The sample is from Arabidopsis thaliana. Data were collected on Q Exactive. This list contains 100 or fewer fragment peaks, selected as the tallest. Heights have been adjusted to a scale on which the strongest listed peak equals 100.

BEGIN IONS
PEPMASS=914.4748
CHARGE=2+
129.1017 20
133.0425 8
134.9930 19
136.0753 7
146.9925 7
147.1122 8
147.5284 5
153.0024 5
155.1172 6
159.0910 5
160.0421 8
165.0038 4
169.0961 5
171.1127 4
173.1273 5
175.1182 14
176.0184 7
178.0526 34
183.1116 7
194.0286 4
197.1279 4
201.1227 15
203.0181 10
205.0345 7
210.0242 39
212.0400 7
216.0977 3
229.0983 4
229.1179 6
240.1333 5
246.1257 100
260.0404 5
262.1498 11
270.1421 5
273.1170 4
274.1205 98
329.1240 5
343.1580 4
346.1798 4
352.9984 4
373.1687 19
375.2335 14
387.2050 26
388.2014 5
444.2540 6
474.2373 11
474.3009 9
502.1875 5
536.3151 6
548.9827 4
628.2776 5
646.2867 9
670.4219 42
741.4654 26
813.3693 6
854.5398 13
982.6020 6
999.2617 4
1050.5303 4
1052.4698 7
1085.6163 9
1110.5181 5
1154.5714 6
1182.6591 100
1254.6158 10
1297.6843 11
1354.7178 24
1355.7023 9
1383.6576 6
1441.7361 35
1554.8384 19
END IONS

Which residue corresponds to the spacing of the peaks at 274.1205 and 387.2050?
Observed 113.0845, residue mass 113.0841, matched to leucine or isoleucine (L/I).

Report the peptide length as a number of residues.
The peptide has 17 residues.

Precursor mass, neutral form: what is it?
The neutral mass is 1826.935 Da, from (m/z − 1.00728) × 2.

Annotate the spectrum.
  175.1182 y1
  262.1498 y2
  375.2335 y3
  474.3009 y4
  670.4219 y6
  741.4654 y7
  854.5398 y8
  982.6020 y9
  1085.6163 y10
  1182.6591 y11
  1297.6843 y12
  1354.7178 y13
  1441.7361 y14
  1554.8384 y15
  274.1205 b2
  387.2050 b3
  474.2373 b4
  646.2867 b6
  628.2776 b6-H2O
  133.0425 a1
  246.1257 a2
  169.0961 internal AP
  173.1273 internal LS-CO
  183.1116 internal LS-H2O
  197.1279 internal PV
  201.1227 internal LS
  329.1240 internal PCQ
  373.1687 internal LSGD
  388.2014 b3 13C
  1355.7023 y13 13C

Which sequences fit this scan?
C[Carbamidomethyl]ILSGDPCQLAPVVLSR
Estimated confidence: 99%

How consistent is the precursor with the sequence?
The expected m/z is 914.4764, making the error -1.8 ppm.